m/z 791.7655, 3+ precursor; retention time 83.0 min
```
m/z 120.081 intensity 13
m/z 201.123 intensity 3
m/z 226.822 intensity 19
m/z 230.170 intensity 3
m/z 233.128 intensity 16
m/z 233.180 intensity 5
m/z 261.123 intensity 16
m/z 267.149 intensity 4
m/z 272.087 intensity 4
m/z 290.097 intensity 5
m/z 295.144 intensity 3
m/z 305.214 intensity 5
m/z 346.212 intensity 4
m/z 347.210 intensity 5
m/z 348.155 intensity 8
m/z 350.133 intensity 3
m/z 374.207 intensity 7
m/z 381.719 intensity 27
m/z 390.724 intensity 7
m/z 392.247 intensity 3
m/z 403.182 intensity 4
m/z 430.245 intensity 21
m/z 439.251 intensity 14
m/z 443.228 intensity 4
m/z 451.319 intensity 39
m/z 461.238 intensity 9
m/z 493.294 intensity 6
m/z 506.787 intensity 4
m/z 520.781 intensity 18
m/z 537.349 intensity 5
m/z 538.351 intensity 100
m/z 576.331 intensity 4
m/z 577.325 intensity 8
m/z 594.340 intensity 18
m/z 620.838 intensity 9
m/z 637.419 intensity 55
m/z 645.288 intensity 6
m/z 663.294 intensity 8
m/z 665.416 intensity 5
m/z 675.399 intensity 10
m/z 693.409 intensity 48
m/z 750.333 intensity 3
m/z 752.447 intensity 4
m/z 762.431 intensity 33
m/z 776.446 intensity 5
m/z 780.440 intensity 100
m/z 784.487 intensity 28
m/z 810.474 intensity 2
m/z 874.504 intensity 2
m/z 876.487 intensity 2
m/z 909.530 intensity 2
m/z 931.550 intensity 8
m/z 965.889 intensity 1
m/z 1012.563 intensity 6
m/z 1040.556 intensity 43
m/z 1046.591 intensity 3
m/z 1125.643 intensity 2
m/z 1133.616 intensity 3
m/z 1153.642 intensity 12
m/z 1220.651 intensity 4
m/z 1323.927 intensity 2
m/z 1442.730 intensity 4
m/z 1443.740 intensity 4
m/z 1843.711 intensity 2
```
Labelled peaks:
120.081	imm. F
201.123	TV internal
233.128	PY-CO internal
261.123	PY internal
267.149	FF-CO internal
272.087	SSD-H2O internal
290.097	SSD internal
295.144	FF internal
305.214	intact tag
348.155	SPY internal
350.133	SDF internal
374.207	PYI internal
392.247	b(1)
403.182	ISSD internal
451.319	y(1)
461.238	SPYI internal
493.294	b(2)
538.351	y(2)
576.331	b(3)-H2O
594.340	b(3)
637.419	y(3)
663.294	PYISSD internal
665.416	a(4)
675.399	b(4)-H2O
693.409	b(4)
752.447	a(5)
762.431	b(5)-H2O
780.440	b(5)
784.487	y(4)
931.550	y(5)
1012.563	a(7)
1040.556	b(7)
1046.591	y(6)
1125.643	a(8)
1133.616	y(7)
1153.642	b(8)
1220.651	y(8)
1442.730	b(11)
1443.740	b(11) isotope
Suggested sequence: (tmtpro)-STTVSPYISSDFFVSK(tmtpro) (0.99)
Molecular formula: C97[13C]14H171N19[15N]4O33; Monoisotopic mass: 2372.2761 Da; Share of listed intensity explained: 79%; Species: Bdellovibrio bacteriovorus; Observed mass: 2372.275 Da; Stretches of unproven order: P6-Y7

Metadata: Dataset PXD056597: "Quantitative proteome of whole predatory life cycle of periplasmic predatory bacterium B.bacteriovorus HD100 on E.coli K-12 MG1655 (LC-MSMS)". Species: Bdellovibrio bacteriovorus HD100. Recorded for this sample: strain: HD100 and K-12 MG1655; material: cell pellet; genotype: wild type; medium: Ca/HEPES buffer. Peptides were produced with trypsin as the protease. The mass spectrometer was Orbitrap Fusion Lumos.